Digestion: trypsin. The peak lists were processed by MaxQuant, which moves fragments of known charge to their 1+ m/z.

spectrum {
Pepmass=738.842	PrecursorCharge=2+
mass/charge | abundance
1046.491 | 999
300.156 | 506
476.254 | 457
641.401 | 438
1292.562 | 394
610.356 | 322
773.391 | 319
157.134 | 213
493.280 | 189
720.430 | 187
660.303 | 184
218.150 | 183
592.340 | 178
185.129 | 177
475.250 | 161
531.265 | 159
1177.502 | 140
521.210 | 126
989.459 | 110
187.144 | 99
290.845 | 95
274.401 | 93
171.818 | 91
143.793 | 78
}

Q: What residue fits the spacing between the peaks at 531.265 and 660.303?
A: For a gap of 129.038, the match is glutamate (E), with residue mass 129.043.

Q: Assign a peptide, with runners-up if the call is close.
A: ALDMGSELENQNR (confident, 99%)

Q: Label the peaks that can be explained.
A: 157.134 (a2+), 185.129 (b2+), 300.156 (b3+), 531.265 (y4+), 660.303 (y5+), 773.391 (y6+), 989.459 (y8+), 1046.491 (y9+), 1292.562 (y11+)

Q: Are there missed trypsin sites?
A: None present.

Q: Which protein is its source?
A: Synaptosomal-associated protein (LOC118275813, A0A9R0DE45, Spodoptera frugiperda), residues 171 to 183; number of other genes with the same peptide: 2.